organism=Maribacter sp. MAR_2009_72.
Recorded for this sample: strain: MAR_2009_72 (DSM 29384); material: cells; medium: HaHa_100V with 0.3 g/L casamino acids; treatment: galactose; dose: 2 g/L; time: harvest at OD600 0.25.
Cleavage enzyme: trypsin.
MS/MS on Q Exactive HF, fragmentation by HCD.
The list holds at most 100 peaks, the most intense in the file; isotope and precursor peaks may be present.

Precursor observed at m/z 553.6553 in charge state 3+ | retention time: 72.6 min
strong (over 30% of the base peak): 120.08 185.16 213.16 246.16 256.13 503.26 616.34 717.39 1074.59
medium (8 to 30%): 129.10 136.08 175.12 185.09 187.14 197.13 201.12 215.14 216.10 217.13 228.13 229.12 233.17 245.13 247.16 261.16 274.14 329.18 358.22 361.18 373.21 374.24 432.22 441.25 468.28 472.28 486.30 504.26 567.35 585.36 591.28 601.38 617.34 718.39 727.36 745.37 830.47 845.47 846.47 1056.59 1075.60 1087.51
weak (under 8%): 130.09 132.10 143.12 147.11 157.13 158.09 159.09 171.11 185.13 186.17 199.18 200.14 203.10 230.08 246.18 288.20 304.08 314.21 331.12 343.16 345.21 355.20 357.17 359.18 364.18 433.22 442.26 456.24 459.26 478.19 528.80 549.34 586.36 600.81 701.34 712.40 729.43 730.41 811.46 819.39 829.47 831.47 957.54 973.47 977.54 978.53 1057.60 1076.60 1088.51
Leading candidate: VITTAVPFLTIAADAR
Probability correct: 0.99
Precursor error: +2.3 ppm
Share of listed intensity explained: 70%
Bonds covered: 13 of 15
Observed mass: 1657.944 Da
Matched peaks: 246.16 is y2, 503.26 is y5, 185.16 is a2, 717.39 is y7, 120.08 is immonium F, 1074.59 is y10, 256.13 is internal-TTA-H2O, 213.16 is b2, 616.34 is y6, 187.14 is internal-IT-CO, 432.22 is y4, 1075.60 is y10+i, 245.13 is internal-PF, 215.14 is internal-IT, 830.47 is y8, 185.09 is internal-TT-H2O, 585.36 is b6, 274.14 is internal-TTA, 504.26 is y5+i, 217.13 is internal-PF-CO, 718.39 is y7+i, 1056.59 is y10-H2O, 175.12 is y1, 373.21 is internal-TTAV, 247.16 is y2+i, 486.30 is b5, 358.22 is internal-PFL, 468.28 is b5-H2O, 617.34 is y6+i, 197.13 is internal-VP, 361.18 is y3, 567.35 is b6-H2O, 186.17 is a2+i, 157.13 is internal-IA-CO, 143.12 is internal-AV-CO, 433.22 is y4+i, 528.80 is y10-H2O²⁺, 459.26 is internal-PFLT, 185.13 is internal-IA, 586.36 is b6+i, 977.54 is y9, 1057.60 is y10-H2O+i, 314.21 is b3, 203.10 is internal-TT, 171.11 is internal-AV, 158.09 is y1-NH3, 1076.60 is y10+2i, 829.47 is b8, 978.53 is y9+i
Further peaks fit a co-eluting peptide: FSQDLIDLQNIINK, charge 3, m/z 554.30; its peaks: 147.11 is y1, 261.16 is y2, 374.24 is y3, 478.19 is b4, 591.28 is b5, 729.43 is y6, 819.39 is b7, 957.54 is y8